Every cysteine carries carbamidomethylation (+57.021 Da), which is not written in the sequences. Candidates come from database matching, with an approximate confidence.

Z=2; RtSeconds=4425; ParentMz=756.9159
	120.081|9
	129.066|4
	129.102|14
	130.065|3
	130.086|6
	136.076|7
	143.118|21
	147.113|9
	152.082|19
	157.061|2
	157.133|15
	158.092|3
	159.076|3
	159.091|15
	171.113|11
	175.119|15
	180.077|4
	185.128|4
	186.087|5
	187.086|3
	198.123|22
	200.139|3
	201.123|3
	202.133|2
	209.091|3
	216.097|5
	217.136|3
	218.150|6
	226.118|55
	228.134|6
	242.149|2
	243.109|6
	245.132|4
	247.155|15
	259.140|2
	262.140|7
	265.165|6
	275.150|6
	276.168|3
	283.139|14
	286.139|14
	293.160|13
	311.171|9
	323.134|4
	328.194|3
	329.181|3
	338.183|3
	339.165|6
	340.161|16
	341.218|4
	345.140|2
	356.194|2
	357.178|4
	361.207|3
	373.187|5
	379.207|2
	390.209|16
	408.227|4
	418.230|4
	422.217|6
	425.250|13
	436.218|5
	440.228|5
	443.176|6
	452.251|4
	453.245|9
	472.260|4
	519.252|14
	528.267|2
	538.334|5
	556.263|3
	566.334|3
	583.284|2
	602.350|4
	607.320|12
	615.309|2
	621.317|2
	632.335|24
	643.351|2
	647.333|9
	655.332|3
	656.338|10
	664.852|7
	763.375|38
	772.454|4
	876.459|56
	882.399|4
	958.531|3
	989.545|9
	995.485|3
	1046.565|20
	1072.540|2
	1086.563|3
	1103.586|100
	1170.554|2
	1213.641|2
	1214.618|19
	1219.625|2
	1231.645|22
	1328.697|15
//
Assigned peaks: 1103.586 is y10 | 876.459 is y7 | 226.118 is internal-PQ | 763.375 is y6 | 632.335 is y5 | 1231.645 is y11 | 198.123 is internal-PQ-CO | 1046.565 is y9 | 1214.618 is y11-NH3 | 340.161 is internal-PQGG | 390.209 is y3 | 1328.697 is y12 | 157.133 is a2 | 175.119 is y1 | 283.139 is internal-PQG | 519.252 is y4 | 607.320 is y11-H2O++ | 656.338 is y12-NH3++ | 453.245 is internal-PQGGI | 989.545 is y8 | 664.852 is y12++ | 228.134 is internal-GGI | 243.109 is internal-QGG | 216.097 is internal-NT | 186.087 is internal-QG | 185.128 is b2 | 341.218 is internal-GGIL | 245.132 is internal-LM | 217.136 is internal-LM-CO | 1086.563 is y10-NH3 | 158.092 is y1-NH3 | 276.168 is y2 | 1213.641 is y11-H2O | 615.309 is y5-NH3 | 356.194 is internal-QGGI | 259.140 is y2-NH3 | 345.140 is internal-ENT
Assignment: ALPQGGILMLENTR 0.99
Chemical formula: C65H113N19O20S; Calculated monoisotopic mass: 1511.8130 Da; Intensity explained: 61%; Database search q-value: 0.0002; Protein match: Phosphoglycerate kinase (pgk, P62421); Protein positions: 123-136; Measured neutral mass: 1511.817 Da
Likely co-fragmented peptide: AVDAWSQEAGASHWAVAGLVDK (3+), giving 147.113 is y1 | 171.113 is b2 | 262.140 is y2 | 286.139 is b3 | 357.178 is b4 | 361.207 is y3 | 602.350 is y6 | 772.454 is y8 | 958.531 is y9

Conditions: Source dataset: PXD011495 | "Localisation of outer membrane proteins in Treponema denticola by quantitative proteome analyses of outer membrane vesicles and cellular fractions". The sample comes from Treponema denticola ATCC 35405. Experimental condition: strain: ATCC 35405. Proteolysis: trypsin. The instrument used was Q Exactive.